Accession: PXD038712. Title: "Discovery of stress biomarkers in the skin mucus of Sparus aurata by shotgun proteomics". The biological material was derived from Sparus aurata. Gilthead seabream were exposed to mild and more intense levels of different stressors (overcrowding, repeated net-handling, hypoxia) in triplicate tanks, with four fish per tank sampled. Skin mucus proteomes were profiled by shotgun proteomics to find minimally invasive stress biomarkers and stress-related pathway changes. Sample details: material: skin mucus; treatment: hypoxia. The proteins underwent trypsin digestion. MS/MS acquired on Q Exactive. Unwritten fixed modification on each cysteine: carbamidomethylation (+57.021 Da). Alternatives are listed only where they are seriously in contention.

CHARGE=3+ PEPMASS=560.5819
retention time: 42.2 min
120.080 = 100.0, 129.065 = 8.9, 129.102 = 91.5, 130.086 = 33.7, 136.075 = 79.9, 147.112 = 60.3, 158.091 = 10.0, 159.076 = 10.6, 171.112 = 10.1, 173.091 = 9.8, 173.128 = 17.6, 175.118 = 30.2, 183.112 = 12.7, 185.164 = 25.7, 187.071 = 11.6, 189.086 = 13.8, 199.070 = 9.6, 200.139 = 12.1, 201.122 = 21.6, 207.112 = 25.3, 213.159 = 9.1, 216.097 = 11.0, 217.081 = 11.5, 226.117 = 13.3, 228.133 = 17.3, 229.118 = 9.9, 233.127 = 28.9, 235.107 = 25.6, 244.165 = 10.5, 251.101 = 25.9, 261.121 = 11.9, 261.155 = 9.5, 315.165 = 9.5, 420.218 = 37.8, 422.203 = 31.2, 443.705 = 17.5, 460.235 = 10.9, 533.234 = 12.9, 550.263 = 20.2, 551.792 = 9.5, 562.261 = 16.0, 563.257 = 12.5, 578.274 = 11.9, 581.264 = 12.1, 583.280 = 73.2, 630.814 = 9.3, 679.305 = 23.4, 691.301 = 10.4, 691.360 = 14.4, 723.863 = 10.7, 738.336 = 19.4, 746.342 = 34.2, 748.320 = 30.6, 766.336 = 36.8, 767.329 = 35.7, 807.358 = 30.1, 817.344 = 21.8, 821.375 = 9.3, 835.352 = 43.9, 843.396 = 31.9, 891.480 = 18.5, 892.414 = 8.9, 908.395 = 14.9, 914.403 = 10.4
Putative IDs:
#1 GEGHTVADFSEQGSMK (high, 99%)
Mods: none
Formula: C69H106N20O27S
Calculated mass: 1678.7257 Da
Intensity explained: 38%
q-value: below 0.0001
Protein match: Delta-1-pyrroline-5-carboxylate synthase (ALDH18A1, A0A671WVP4)
Peak labels:
120.080 = 100.0 imm(F), 129.065 = 8.9 ?, 129.102 = 91.5 y1-H2O, 130.086 = 33.7 y1-NH3, 136.075 = 79.9 ?, 147.112 = 60.3 y1, 158.091 = 10.0 ?, 159.076 = 10.6 a2, 171.112 = 10.1 ?, 173.091 = 9.8 ?, 173.128 = 17.6 ?, 175.118 = 30.2 ?, 183.112 = 12.7 ?, 185.164 = 25.7 ?, 187.071 = 11.6 b2, 189.086 = 13.8 ?, 199.070 = 9.6 ?, 200.139 = 12.1 ?, 201.122 = 21.6 ?, 207.112 = 25.3 ?, 213.159 = 9.1 ?, 216.097 = 11.0 a3, 217.081 = 11.5 ?, 226.117 = 13.3 ?, 228.133 = 17.3 ?, 229.118 = 9.9 ?, 233.127 = 28.9 ?, 235.107 = 25.6 ?, 244.165 = 10.5 ?, 251.101 = 25.9 ?, 261.121 = 11.9 ?, 261.155 = 9.5 ?, 315.165 = 9.5 ?, 420.218 = 37.8 ?, 422.203 = 31.2 y4, 443.705 = 17.5 ?, 460.235 = 10.9 ?, 533.234 = 12.9 y5-NH3, 550.263 = 20.2 y5, 551.792 = 9.5 ?, 562.261 = 16.0 ?, 563.257 = 12.5 b6-H2O, 578.274 = 11.9 ?, 581.264 = 12.1 b6, 583.280 = 73.2 ?, 630.814 = 9.3 ?, 679.305 = 23.4 y6, 691.301 = 10.4 ?, 691.360 = 14.4 ?, 723.863 = 10.7 ?, 738.336 = 19.4 y14-H2O++, 746.342 = 34.2 ?, 748.320 = 30.6 y7-H2O, 766.336 = 36.8 y7, 767.329 = 35.7 b8, 807.358 = 30.1 ?, 817.344 = 21.8 ?, 821.375 = 9.3 ?, 835.352 = 43.9 ?, 843.396 = 31.9 ?, 891.480 = 18.5 ?, 892.414 = 8.9 ?, 908.395 = 14.9 ?, 914.403 = 10.4 b9